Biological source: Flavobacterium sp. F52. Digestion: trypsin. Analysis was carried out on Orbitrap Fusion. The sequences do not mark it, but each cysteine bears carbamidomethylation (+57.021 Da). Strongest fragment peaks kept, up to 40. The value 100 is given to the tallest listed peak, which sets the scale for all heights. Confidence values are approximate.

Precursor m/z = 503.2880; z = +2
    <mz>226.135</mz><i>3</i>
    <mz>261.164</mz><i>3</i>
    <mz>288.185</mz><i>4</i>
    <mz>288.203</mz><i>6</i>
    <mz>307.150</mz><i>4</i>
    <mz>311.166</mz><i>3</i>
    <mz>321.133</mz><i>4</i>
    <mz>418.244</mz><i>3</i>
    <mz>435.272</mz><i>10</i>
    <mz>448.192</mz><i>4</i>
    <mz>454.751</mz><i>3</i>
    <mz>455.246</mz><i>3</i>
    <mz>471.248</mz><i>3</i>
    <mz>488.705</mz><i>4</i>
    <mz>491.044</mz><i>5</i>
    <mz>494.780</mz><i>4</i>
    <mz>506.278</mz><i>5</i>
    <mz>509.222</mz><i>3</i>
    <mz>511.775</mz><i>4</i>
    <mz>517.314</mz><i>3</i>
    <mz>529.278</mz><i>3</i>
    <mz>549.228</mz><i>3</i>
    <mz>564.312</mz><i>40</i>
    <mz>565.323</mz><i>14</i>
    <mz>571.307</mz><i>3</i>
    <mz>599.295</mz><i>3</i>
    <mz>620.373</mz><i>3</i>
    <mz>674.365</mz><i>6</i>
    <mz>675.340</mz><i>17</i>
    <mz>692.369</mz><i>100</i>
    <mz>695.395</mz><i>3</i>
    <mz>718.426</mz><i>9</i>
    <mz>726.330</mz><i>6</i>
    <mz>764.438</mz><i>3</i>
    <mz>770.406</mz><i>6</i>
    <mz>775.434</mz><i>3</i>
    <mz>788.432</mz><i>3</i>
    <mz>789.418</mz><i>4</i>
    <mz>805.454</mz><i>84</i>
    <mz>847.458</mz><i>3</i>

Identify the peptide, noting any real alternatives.
SIIQEFLR - very high

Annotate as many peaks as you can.
ion	m/z
y2+	288.203
y3-NH3+	418.244
y3+	435.272
p-NH3++	494.780
y4+	564.312
b5+	571.307
y5-H2O+	674.365
y5-NH3+	675.340
y5+	692.369
y6-NH3+	788.432
y6+	805.454

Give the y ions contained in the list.
y2, y3, y4, y5 and y6.

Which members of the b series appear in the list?
b5.